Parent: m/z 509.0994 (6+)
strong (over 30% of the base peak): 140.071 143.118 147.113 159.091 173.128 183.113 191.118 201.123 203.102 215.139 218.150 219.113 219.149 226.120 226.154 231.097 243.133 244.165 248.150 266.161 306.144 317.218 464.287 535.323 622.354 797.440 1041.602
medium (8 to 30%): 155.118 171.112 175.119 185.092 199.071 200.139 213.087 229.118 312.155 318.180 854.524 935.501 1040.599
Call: EVLESLTEEAVKEDNSVHWTRPQKPK
Reliability: 60%
Not ruled out: anything else - 40%
Annotated peaks:
147.113 y1
159.091 W immonium
201.123 a2
226.154 y2-18
229.118 b2
244.165 y2
854.524 y7
1040.599 y8
1041.602 y8 iso1

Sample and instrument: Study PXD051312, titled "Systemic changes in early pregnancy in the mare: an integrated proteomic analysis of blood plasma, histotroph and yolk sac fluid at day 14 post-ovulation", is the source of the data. organism=Equus caballus. Cleaved with trypsin. Spectra were acquired by HCD fragmentation.